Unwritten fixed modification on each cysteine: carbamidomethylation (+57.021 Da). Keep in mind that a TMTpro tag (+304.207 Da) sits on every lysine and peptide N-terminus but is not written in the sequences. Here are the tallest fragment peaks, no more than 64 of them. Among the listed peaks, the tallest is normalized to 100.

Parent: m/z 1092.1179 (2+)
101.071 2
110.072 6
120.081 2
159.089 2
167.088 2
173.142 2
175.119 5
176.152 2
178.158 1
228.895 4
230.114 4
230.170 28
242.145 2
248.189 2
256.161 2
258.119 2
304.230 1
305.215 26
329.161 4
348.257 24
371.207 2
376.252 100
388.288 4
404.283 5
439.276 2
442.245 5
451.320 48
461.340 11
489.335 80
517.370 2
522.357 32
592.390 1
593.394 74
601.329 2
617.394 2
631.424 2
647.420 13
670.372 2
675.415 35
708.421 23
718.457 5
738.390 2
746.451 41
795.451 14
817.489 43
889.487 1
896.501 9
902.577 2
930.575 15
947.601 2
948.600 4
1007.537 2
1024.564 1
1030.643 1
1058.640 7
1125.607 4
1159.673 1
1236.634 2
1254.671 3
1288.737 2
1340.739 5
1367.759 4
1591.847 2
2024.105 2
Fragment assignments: {"451.320": "y1 +K", "522.357": "y2 +A", "593.394": "y3 +A", "708.421": "y4 +N(deam)", "795.451": "y5 +S", "896.501": "y6 +T", "1024.564": "y7 +Q", "1125.607": "y8 +T", "376.252": "b1 +A", "489.335": "b2 +I", "675.415": "b3 +W", "746.451": "b4 +A", "817.489": "b5 +A", "930.575": "b6 +L", "1058.640": "b7 +Q", "1159.673": "b8 +T", "1007.537": "y7-NH3", "1236.634": "y9-NH3", "348.257": "a1", "461.340": "a2", "647.420": "a3", "718.457": "a4", "902.577": "a6", "1030.643": "a7", "230.114": "int QT", "329.161": "int WAA", "371.207": "int IWA", "442.245": "int IWAA", "101.071": "imm(Q)", "305.215": "tag ion"}
Best candidate: AIWAALQTQTSN(deam)AAK
Confidence in the match: firm
Molecular formula: C85[13C]14H161N21[15N]4O29 | Backbone bonds with an ion: 14 of 14 | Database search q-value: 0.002 | Species: Homo sapiens | Order taken from the database: none

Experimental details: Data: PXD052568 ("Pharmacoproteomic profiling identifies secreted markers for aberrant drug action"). This one is from Homo sapiens. Sample details: strain: HepaRG. Protein digestion was performed with trypsin.